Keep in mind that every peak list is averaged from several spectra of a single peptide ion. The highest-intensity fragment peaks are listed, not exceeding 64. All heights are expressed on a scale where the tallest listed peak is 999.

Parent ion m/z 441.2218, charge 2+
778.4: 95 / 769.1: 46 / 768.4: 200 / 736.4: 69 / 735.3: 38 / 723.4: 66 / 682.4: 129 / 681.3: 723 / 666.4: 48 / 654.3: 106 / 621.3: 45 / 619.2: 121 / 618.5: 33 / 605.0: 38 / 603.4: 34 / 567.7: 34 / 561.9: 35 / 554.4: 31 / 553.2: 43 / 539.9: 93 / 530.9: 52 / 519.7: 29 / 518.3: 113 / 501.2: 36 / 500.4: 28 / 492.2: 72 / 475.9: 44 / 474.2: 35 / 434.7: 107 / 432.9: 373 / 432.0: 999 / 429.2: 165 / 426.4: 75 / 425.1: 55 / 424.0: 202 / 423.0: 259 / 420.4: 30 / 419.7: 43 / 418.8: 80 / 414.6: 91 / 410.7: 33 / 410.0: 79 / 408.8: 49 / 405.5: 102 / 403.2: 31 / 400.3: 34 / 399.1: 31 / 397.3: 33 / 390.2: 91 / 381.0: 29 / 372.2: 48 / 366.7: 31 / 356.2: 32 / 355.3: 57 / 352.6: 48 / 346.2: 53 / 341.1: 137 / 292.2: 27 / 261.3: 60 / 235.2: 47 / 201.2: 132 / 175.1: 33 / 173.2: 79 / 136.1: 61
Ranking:
* LSYQENK [very high, 99%]
Molecular formula: C38H60N10O14
Theoretical neutral mass: 880.4290 Da
Share of listed intensity explained: 49%
Backbone bonds with an ion: 6 of 6
Stretches of unproven order: none
Peaks accounted for:
778.4: 95 (?) / 769.1: 46 (?) / 768.4: 200 (y6) / 736.4: 69 (?) / 735.3: 38 (b6) / 723.4: 66 (?) / 682.4: 129 (y5 isotope) / 681.3: 723 (y5) / 666.4: 48 (?) / 654.3: 106 (?) / 621.3: 45 (b5) / 619.2: 121 (?) / 618.5: 33 (?) / 605.0: 38 (?) / 603.4: 34 (?) / 567.7: 34 (?) / 561.9: 35 (?) / 554.4: 31 (?) / 553.2: 43 (?) / 539.9: 93 (?) / 530.9: 52 (?) / 519.7: 29 (?) / 518.3: 113 (y4) / 501.2: 36 (y4-NH3) / 500.4: 28 (?) / 492.2: 72 (b4) / 475.9: 44 (?) / 474.2: 35 (b4-H2O) / 434.7: 107 (?) / 432.9: 373 (?) / 432.0: 999 (precursor-H2O++) / 429.2: 165 (?) / 426.4: 75 (?) / 425.1: 55 (?) / 424.0: 202 (?) / 423.0: 259 (?) / 420.4: 30 (?) / 419.7: 43 (?) / 418.8: 80 (?) / 414.6: 91 (?) / 410.7: 33 (?) / 410.0: 79 (?) / 408.8: 49 (?) / 405.5: 102 (?) / 403.2: 31 (?) / 400.3: 34 (?) / 399.1: 31 (?) / 397.3: 33 (?) / 390.2: 91 (y3) / 381.0: 29 (?) / 372.2: 48 (y3-H2O) / 366.7: 31 (?) / 356.2: 32 (?) / 355.3: 57 (?) / 352.6: 48 (?) / 346.2: 53 (b3-H2O) / 341.1: 137 (y5++) / 292.2: 27 (?) / 261.3: 60 (y2) / 235.2: 47 (?) / 201.2: 132 (b2) / 175.1: 33 (?) / 173.2: 79 (a2) / 136.1: 61 (Imm-Y)

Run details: Biological source: Schizosaccharomyces pombe. Fragmentation | CID. Fragments were measured at unit resolution, so match them within 0.5 m/z.